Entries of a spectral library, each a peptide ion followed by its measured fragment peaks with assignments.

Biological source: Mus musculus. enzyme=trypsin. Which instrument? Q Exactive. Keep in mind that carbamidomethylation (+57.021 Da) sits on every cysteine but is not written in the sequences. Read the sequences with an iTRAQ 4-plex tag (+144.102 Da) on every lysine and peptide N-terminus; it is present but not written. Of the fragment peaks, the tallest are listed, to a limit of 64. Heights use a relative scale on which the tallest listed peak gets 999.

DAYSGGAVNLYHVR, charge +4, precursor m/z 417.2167
136.076 : 999 = imm. Y | 574.310 : 679 = y4 | 801.437 : 634 = y6 | 331.173 : 626 = b2 | 175.119 : 594 = y1 | 260.136 : 554 = b1 | 291.215 : 472 | 411.246 : 438 = y3 |
466.242 : 389 = a3 | 687.394 : 325 = y5 | 494.237 : 292 = b3 | 110.071 : 290 = imm. H | 485.285 : 267 | 563.259 : 261 = b4-18 | 274.187 : 231 = y2 | 303.179 : 227 = a2 |
230.114 : 224 | 107.049 : 200 | 301.129 : 188 = internal-YH | 143.118 : 172 | 457.217 : 172 | 503.295 : 171 | 200.139 : 170 = internal-NL-28 | 214.119 : 169 = internal-VN |
288.203 : 166 | 145.109 : 165 = cleaved tag | 490.264 : 162 = internal-VNLY | 394.219 : 155 = y3-17 | 533.318 : 149 | 202.082 : 141 = internal-SGG | 120.081 : 135 | 812.405 : 130 |
784.410 : 129 = y6-17 | 584.353 : 128 | 186.087 : 127 = internal-GGA | 158.092 : 118 = y1-17 | 402.247 : 118 | 489.259 : 117 | 900.506 : 112 = y7 | 188.150 : 111 |
398.253 : 108 | 201.123 : 106 | 516.290 : 103 | 228.135 : 100 = internal-NL | 183.113 : 91 | 257.161 : 90 = y2-17 | 141.066 : 90 | 697.378 : 90 |
237.135 : 86 = internal-HV | 467.278 : 85 | 400.196 : 80 = internal-YHV | 209.140 : 79 = internal-HV-28 | 156.077 : 75 | 585.344 : 72 | 557.282 : 72 = y4-17 | 404.299 : 71 |
101.071 : 69 | 346.974 : 68 | 206.127 : 68 = y3^2 | 145.061 : 66 = internal-SG | 401.224 : 65 = y6^2 | 362.253 : 65 | 604.343 : 65 | 677.302 : 64 = b6-18
Conf.: near certain

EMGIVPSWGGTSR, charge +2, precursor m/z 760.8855
847.406 : 999 = y8 | 462.214 : 814 = b3 | 471.232 : 645 | 489.243 : 583 | 575.298 : 553 = b4 | 946.473 : 424 = y9 | 1376.661 : 374 | 547.304 : 337 = a4 |
274.151 : 328 = b1 | 388.195 : 310 | 1247.621 : 303 = y12 | 260.136 : 256 | 685.364 : 251 | 445.216 : 229 | 145.109 : 223 = cleaved tag | 1116.578 : 219 = y11 |
246.157 : 210 = a1 | 175.119 : 207 = y1 | 830.380 : 135 = y8-17 | 674.366 : 134 = b5 | 584.315 : 133 | 405.193 : 116 = b2 | 461.247 : 112 | 110.071 : 110 |
291.215 : 106 | 159.092 : 105 = imm. W | 602.325 : 105 | 331.173 : 104 | 574.334 : 103 | 742.385 : 102 | 1059.561 : 94 = y10 | 829.398 : 85 = y8-18 |
188.151 : 80 | 750.352 : 80 = y7 | 556.322 : 79 | 443.236 : 75 | 477.240 : 62 = y5 | 136.076 : 62 | 659.344 : 62 | 445.252 : 56 |
663.323 : 56 = y6 | 558.301 : 53 | 303.178 : 48 | 787.373 : 48 | 646.296 : 47 = y6-17 | 353.160 : 47 | 1358.652 : 46 | 158.092 : 45 = y1-17 |
272.160 : 44 | 258.194 : 40 | 245.124 : 39 = y2-17 | 163.119 : 37 | 716.372 : 37 | 460.215 : 36 = y5-17 | 803.381 : 35 | 377.196 : 34 = a2 |
403.195 : 34 = y4-17 | 703.375 : 32 | 568.250 : 32 | 281.051 : 31 | 646.368 : 30 = a5 | 185.092 : 29 = internal-PS | 428.192 : 29 = internal-PSWG | 461.210 : 28
Conf.: near certain

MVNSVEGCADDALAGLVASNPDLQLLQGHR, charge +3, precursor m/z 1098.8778
804.405 : 999 = b6 | 1176.648 : 770 = y10 | 675.362 : 717 = b5 | 964.569 : 694 = y8 | 657.352 : 655 = b5-18 | 576.293 : 547 = b4 | 489.261 : 420 = b3 | 558.283 : 392 = b4-18 |
1448.760 : 343 = y13 | 175.119 : 302 = y1 | 861.425 : 292 = b7 | 1393.584 : 290 = b12 | 519.150 : 272 | 1377.724 : 269 = y12 | 302.098 : 268 = internal-ADD | 723.426 : 263 = y6 |
1021.457 : 256 = b8 | 610.342 : 252 = y5 | 648.193 : 232 | 1322.547 : 222 = b11 | 497.259 : 221 = y4 | 375.218 : 218 = b2 | 369.199 : 207 = y3 | 242.150 : 206 = internal-LQ |
851.486 : 200 = y7 | 276.150 : 197 = b1 | 501.246 : 179 | 697.297 : 173 | 930.445 : 161 | 213.087 : 157 = internal-PD | 465.727 : 145 | 454.229 : 137 = internal-PDLQ |
1547.829 : 136 = y14 | 1290.692 : 134 = y11 | 462.129 : 132 = internal-CADD | 329.091 : 126 = internal-EGC-18 | 661.777 : 125 | 347.101 : 123 = internal-EGC | 402.706 : 119 | 439.729 : 117 |
533.166 : 116 | 647.368 : 116 = a5 | 1079.596 : 111 = y9 | 145.109 : 108 = cleaved tag | 1092.494 : 106 = b9 | 1207.521 : 99 = b10 | 501.352 : 98 | 404.123 : 94 = internal-GCAD |
1159.626 : 92 = y10-17 | 185.128 : 91 = internal-AL | 218.059 : 88 = internal-GC | 431.216 : 87 | 993.461 : 84 = a8 | 630.182 : 83 | 326.171 : 81 = internal-PDL | 548.298 : 77 = a4 |
312.177 : 76 = y2 | 187.071 : 76 = internal-EG | 588.828 : 75 = y10^2 | 590.188 : 74 | 567.313 : 72 = internal-PDLQL | 653.273 : 72 | 1062.569 : 72 = y9-17 | 593.316 : 71 = y5-17
Conf.: near certain

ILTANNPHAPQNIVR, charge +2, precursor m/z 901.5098
145.108 : 999 = cleaved tag | 1031.575 : 965 = y9 | 726.426 : 813 = y6 | 258.193 : 638 = b1 | 454.314 : 630 = b3-18 | 175.119 : 618 = y1 | 485.322 : 507 | 372.236 : 488 |
797.462 : 364 = y7 | 230.198 : 355 = a1 | 235.119 : 342 = internal-PH | 371.276 : 341 = b2 | 149.619 : 335 | 149.642 : 310 | 259.153 : 304 | 340.161 : 286 = internal-PQN |
178.210 : 283 | 865.468 : 277 | 444.257 : 273 | 216.146 : 253 | 110.071 : 241 = imm. H | 771.449 : 232 = b6 | 703.357 : 230 | 149.608 : 213 |
446.200 : 205 | 934.524 : 205 = y8 | 472.325 : 191 = b3 | 291.214 : 190 | 453.245 : 186 = internal-PQNI | 622.380 : 185 | 1259.663 : 182 = y11 | 138.055 : 180 |
501.279 : 174 | 709.399 : 174 = y6-17 | 657.407 : 164 = b5 | 457.327 : 162 | 1155.553 : 161 | 226.119 : 160 = internal-PQ | 1431.734 : 158 = y13 | 1014.559 : 157 |
163.119 : 157 | 552.313 : 155 = internal-PQNIV | 315.214 : 151 | 614.363 : 148 | 1083.591 : 147 | 1432.759 : 147 | 344.242 : 147 | 543.362 : 144 = b4 |
1330.708 : 133 = y12 | 1145.611 : 130 = y10 | 500.321 : 126 | 145.114 : 124 | 207.123 : 123 = internal-PH-28 | 158.092 : 121 = y1-17 | 525.352 : 119 = b4-18 | 149.651 : 117 |
628.378 : 115 | 209.103 : 111 = internal-HA | 1658.920 : 110 | 1005.559 : 107 = b8 | 149.662 : 105 | 237.134 : 103 | 1018.499 : 102 | 753.445 : 101 = b6-18
Conf.: near certain